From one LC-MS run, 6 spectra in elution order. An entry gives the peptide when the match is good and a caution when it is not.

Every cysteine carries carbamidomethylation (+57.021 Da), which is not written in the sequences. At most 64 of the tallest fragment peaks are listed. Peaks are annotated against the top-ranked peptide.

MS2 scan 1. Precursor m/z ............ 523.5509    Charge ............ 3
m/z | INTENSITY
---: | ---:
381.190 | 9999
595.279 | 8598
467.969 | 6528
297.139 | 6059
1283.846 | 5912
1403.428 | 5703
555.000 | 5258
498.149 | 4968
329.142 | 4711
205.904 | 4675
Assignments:
595.279	y5+
381.190	b4+
329.142	b6++ +M(+15.99)E
Best hit: HGSVM(+15.99)EADMATM(+15.99)EK - speculative; or HGSVMEADM(+15.99)ATM(+15.99)EK - speculative
The fragments leave the site open.
Measured neutral mass: 1567.631 Da

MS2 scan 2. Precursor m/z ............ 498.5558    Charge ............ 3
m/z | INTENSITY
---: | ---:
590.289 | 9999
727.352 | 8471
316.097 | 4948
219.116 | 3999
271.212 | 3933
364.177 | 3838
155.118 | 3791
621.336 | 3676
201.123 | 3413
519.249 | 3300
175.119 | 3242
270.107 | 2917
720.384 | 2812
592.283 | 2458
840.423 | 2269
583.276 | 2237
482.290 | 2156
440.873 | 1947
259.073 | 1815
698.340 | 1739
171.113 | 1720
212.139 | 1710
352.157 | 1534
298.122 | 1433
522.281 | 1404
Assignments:
175.119	y1+ +R
519.249	y4+ +EQS
590.289	y5+ +A
727.352	y6+ +H
364.177	y6++
840.423	y7+ +I
Best hit: MVEM(+15.99)M(+15.99)IHAEQSR - tentative; or M(+15.99)VEM(+15.99)MIHAEQSR - speculative; or M(+15.99)VEMM(+15.99)IHAEQSR - speculative
The fragments leave the site open.
Measured neutral mass: 1492.646 Da

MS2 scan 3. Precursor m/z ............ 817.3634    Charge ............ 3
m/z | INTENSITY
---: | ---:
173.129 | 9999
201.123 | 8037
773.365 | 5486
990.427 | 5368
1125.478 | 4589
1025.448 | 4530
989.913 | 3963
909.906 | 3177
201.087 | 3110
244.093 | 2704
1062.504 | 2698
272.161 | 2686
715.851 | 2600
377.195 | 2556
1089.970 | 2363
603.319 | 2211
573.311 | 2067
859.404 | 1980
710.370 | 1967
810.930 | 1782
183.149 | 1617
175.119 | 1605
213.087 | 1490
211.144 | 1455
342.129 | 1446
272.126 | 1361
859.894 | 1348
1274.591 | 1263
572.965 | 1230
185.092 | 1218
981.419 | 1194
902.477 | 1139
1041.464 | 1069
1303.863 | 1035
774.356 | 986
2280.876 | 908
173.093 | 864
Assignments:
175.119	y1+ +R
377.195	y3+ +MA
902.477	y8+
1062.504	y9+ +C
1274.591	y11+ +PD
715.851	y12++ +R
773.365	y13++ +D
909.906	y16++ +TGD
989.913	y17++ +C
1025.448	y18++ +A
1089.970	y19++ +E
1125.478	y20++ +A
201.123	b2+ +SL
272.161	b3+ +A
981.419	y17-NH3++
173.129	a2+
173.093	int(AE-CO)
183.149	int(PI-CO)
185.092	int(PD-CO)
201.087	int(AE)
211.144	int(PI)
213.087	int(PD)
272.126	int(AEA)
Best hit: SLAEACTGDDRPDCPILSDMAR - firm
PTMs: only the fixed ones | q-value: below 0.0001 | Measured neutral mass: 2449.068 Da

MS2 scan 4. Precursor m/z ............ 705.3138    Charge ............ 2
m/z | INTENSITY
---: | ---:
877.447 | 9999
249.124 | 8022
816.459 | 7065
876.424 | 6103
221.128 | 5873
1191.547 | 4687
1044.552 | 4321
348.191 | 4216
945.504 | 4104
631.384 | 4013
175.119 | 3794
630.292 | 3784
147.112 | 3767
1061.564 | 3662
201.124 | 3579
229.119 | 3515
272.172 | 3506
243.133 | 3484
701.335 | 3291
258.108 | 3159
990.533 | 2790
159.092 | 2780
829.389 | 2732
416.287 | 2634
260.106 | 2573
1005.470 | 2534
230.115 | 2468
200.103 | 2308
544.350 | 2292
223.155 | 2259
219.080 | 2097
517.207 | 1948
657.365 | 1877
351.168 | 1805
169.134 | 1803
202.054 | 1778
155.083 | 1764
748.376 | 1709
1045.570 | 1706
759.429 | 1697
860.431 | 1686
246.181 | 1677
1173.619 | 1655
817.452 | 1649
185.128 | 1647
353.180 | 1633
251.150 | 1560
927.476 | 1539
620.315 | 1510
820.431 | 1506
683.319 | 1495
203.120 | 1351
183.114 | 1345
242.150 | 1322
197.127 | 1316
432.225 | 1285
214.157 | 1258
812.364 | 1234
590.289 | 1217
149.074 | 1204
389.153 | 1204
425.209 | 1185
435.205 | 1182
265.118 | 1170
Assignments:
175.119	y1+ +R
435.205	y3+ +EM
876.424	y7+
1005.470	y8+ +E
1191.547	y9+ +W
219.080	b2+ +AM(+15.99)
155.083	b2-CH4SO+
159.092	imm W
Best hit: AM(+15.99)WEQELAEMR - good
PTMs: oxidation on M2 | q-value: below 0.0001 | Measured neutral mass: 1408.613 Da
Apparently also in the isolation window: MQEQLAQIEVEGQSGAGLVK [z=3] - y1+ 147.112, y2+ 246.181, b2+ 260.106, b3+ 389.153, y4+ 416.287, b4+ 517.207, y6+ 544.350, b5+ 630.292, b6+ 701.335, y9+ 816.459, b7+ 829.389, y10+ 945.504, y12+ 1173.619

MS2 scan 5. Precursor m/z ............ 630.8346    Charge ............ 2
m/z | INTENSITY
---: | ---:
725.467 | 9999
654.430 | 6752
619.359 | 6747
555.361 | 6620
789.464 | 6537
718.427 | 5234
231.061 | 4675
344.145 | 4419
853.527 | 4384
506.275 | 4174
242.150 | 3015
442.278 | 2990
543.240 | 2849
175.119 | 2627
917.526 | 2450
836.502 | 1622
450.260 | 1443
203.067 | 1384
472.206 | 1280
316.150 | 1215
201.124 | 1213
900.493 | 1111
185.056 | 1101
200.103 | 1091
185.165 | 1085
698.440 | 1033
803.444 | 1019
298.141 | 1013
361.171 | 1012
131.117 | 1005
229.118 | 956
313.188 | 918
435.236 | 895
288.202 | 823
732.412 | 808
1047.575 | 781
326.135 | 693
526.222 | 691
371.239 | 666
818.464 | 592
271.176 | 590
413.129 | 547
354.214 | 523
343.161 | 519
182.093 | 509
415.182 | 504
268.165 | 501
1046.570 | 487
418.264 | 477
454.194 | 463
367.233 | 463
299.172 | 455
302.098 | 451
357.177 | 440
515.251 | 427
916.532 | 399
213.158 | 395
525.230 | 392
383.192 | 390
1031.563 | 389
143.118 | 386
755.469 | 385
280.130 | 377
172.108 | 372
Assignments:
175.119	y1+ +R
288.202	y2+ +L
435.236	y3+ +M(+15.99)
506.275	y4+ +A
619.359	y5+ +I
718.427	y6+ +V
789.464	y7+ +A
917.526	y8+ +Q
231.061	b2+ +DD
344.145	b3+ +L
472.206	b4+ +Q
543.240	b5+ +A
271.176	y2-NH3+
371.239	y3-CH4SO+
442.278	y4-CH4SO+
555.361	y5-CH4SO+
654.430	y6-CH4SO+
725.467	y7-CH4SO+
853.527	y8-CH4SO+
900.493	y8-NH3+
326.135	b3-H2O+
454.194	b4-H2O+
525.230	b5-H2O+
203.067	a2+
316.150	a3+
172.108	int(QA-CO)
185.165	int(VI-CO)
200.103	int(QA)
201.124	int(DL-CO)
213.158	int(VI)
229.118	int(DL)
242.150	int(LQ)
299.172	int(QAV)
313.188	int(LQA)
357.177	int(DLQ)
Best hit: DDLQAVIAM(+15.99)LR - firm
PTMs: oxidation on M9 | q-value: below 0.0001 | Measured neutral mass: 1259.655 Da

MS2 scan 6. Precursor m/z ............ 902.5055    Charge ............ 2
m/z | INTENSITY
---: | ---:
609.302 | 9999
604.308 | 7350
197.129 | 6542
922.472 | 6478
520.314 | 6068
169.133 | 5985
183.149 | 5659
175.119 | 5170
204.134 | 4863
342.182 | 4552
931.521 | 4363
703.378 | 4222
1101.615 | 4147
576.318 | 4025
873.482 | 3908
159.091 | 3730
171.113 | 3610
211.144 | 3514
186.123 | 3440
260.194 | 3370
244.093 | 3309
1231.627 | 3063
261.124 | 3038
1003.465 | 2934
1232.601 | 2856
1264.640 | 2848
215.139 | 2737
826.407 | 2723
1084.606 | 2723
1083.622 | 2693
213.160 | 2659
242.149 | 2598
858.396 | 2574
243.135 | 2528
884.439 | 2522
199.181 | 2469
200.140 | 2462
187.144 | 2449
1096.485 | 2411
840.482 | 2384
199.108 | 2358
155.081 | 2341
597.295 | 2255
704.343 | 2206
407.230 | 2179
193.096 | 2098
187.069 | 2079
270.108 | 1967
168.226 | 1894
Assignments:
204.134	y2+ +GK
931.521	y8+
1101.615	y10+ +GL
604.308	b5+
703.378	b6+ +V
873.482	b8+ +GL
1083.622	b10+ +PL
186.123	y2-H2O+
1084.606	y10-NH3+
197.129	a2+
Best hit: (-17.03)-QLELHVGLPLFEQLGK - good
PTMs: cyclisation to pyroglutamate on the N-terminus | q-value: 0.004 | Measured neutral mass: 1802.996 Da

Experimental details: This sample is of Cupriavidus metallidurans CH34 origin. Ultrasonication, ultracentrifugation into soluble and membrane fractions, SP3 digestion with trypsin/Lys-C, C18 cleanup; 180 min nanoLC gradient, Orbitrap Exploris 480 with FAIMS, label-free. Recorded for this sample: medium: Tris-buffered mineral salt medium with sodium gluconate. Proteins were subjected to digestion with trypsin. Instrument: Orbitrap Exploris 480; fragmentation: HCD.